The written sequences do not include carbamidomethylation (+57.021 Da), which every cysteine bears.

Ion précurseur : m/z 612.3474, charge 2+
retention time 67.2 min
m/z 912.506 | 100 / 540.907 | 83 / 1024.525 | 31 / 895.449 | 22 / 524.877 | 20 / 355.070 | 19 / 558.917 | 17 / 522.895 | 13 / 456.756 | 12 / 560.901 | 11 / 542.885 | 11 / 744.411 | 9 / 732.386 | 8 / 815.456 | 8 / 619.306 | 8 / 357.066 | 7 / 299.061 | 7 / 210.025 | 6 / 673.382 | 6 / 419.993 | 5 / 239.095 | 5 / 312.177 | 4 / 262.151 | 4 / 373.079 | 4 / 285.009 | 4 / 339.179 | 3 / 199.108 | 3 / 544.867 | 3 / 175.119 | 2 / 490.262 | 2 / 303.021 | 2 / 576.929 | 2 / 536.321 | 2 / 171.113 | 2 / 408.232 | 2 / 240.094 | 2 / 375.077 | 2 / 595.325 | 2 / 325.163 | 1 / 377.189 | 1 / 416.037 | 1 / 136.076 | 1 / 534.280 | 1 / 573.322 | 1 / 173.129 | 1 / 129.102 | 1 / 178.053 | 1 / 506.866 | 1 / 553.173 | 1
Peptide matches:
  TPLPAAHTLFR (very strong, 99%)
Mods: none
Elemental formula: C57H90N16O14
Precursor mass error: -1.6 ppm
Backbone bonds with an ion: 7 of 10
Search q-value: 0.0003
Protein: Glycosyltransferase subfamily 4-like N-terminal domain-containing protein (CHLRE_12g516550v5, A0A2K3D3T2)
Organism: Chlamydomonas reinhardtii
Precursor neutral mass: 1222.680 Da
Residues whose order the peaks leave open: T1-P2, T8-F10
Assignments:
175.12	y1 +R
536.32	y4 +TLF
673.38	y5 +H
744.41	y6 +A
815.46	y7 +A
408.23	y7^2
912.51	y8 +P
456.76	y8^2
199.11	b2 +TP
171.11	a2

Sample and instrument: The specimen is from Chlamydomonas reinhardtii. The sample: material: isolated lipid droplets; treatment: nitrogen starvation; genotype: wild type. Peptides were produced with trypsin as the protease. Instrument of acquisition: Q Exactive HF.